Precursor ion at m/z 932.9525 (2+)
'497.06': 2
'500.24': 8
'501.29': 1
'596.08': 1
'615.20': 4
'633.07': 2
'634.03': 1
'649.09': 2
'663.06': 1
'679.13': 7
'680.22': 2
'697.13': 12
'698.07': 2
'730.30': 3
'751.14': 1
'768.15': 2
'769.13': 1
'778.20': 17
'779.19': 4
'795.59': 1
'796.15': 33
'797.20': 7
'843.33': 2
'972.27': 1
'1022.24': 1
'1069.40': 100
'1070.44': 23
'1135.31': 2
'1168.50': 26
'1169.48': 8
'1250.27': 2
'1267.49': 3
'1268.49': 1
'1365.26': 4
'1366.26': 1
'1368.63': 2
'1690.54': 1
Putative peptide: FAYDTVVPELDDPEVR, probability 0.99
Precursor error: +0.7 ppm | Share of listed intensity explained: 94% | Bonds covered: 8 of 15 | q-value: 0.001
Assigned peaks:
b(4) 497.06
y(4) 500.24
y(4) isotope 501.29
y(5) 615.20
b(6)-H2O 679.13
b(6)-H2O isotope 680.22
b(6) 697.13
b(6) isotope 698.07
y(6) 730.30
a(7) 768.15
b(7)-H2O 778.20
b(7)-H2O isotope 779.19
b(7) 796.15
b(7) isotope 797.20
y(7) 843.33
y(9) 1069.40
y(9) isotope 1070.44
b(10) 1135.31
y(10) 1168.50
y(10) isotope 1169.48
y(11) 1267.49
y(11) isotope 1268.49
b(12) 1365.26
b(12) isotope 1366.26

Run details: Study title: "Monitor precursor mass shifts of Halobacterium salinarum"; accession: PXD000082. Species listed for the study: Halobacterium salinarum and Homo sapiens. Digestion: trypsin. Measured on LTQ Orbitrap (CID). Fragments were measured at unit resolution, so match them within 0.5 m/z.